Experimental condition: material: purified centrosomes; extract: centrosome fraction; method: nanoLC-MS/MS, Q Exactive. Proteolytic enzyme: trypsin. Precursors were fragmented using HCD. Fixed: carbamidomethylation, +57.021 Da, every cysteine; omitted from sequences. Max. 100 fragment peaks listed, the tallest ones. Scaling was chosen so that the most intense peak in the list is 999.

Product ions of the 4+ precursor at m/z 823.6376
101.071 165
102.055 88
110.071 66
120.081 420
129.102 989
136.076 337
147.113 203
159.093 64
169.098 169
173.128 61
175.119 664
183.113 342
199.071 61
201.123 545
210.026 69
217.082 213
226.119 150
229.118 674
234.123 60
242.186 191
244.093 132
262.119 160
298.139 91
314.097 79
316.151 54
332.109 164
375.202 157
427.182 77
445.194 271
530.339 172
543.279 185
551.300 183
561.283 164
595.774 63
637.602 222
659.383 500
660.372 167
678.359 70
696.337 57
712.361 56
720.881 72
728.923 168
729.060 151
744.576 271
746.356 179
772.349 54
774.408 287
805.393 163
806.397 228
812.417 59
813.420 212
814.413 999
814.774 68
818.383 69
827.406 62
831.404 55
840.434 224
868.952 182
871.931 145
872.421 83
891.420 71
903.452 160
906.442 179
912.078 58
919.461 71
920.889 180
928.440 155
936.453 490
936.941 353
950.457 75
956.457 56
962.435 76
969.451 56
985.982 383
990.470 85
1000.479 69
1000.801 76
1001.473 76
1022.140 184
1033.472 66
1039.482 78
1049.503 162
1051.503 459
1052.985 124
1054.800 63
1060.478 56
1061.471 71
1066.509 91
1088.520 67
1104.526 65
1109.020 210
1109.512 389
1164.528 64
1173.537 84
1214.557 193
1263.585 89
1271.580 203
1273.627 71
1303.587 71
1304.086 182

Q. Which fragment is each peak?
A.
175.119 y(1)
530.339 y(4)
659.383 y(5)
774.408 y(6)
903.452 y(7)
1066.509 y(8)
814.413 y(12)^2
543.279 y(12)^3
871.931 y(13)^2
936.453 y(14)^2
985.982 y(15)^2
1051.503 y(16)^2
1109.020 y(17)^2
1303.587 y(20)^2
912.078 y(21)^3
229.118 b(2)
316.151 b(3)
445.194 b(4)
595.774 b(10)^2
1049.503 y(8)-17
1164.528 y(18)-17^2
1271.580 y(20)-64^2
298.139 b(3)-18
427.182 b(4)-18
201.123 a(2)
199.071 internal-SE-18
217.082 internal-SE
242.186 internal-LK
244.093 internal-QD
314.097 internal-DSE-18
332.109 internal-DSE
101.071 Imm-Q
102.055 Imm-E
136.076 Imm-Y
1109.512 y(17)^2+i
1304.086 y(20)^2+i

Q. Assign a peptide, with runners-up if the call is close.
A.
1. LDSELKNM[Oxidation]QDMVEDYRNKYEDEINKR	0.99

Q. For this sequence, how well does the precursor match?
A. The m/z calculates to 823.6369, so the error is +0.9 ppm.

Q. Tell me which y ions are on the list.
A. y1, y4, y5, y6, y7, y8, y12, y13, y14, y15, y16, y17, y20 and y21.